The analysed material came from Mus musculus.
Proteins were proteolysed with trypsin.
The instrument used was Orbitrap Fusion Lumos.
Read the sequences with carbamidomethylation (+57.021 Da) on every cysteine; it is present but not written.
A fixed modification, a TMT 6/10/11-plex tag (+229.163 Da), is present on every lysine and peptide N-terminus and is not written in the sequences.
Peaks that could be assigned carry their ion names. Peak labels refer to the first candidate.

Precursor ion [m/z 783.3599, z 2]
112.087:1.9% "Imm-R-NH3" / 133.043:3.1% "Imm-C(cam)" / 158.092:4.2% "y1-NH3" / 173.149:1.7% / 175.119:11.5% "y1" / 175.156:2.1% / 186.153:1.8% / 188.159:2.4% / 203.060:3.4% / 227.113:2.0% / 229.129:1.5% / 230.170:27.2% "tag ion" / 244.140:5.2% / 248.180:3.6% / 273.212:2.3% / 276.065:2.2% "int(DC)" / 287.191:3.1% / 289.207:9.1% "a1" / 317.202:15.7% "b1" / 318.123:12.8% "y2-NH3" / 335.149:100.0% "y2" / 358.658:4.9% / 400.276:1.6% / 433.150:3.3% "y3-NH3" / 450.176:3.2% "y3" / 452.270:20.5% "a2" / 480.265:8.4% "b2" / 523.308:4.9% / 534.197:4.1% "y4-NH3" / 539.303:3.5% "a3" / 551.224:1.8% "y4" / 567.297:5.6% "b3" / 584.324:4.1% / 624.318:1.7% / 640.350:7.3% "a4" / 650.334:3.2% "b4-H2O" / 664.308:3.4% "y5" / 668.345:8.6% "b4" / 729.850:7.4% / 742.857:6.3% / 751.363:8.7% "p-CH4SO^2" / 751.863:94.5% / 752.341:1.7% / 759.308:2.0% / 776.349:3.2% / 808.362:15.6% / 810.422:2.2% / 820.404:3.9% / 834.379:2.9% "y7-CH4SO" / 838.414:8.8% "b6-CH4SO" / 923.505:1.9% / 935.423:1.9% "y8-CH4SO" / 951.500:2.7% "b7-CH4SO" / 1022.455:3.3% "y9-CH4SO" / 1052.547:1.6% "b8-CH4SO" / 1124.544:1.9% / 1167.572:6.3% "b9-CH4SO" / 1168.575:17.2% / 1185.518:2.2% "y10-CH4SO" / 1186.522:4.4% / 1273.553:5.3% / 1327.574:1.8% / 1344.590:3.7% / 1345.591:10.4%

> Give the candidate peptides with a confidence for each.
1) SYSTM(+15.99)SITDCR (confidence 99%)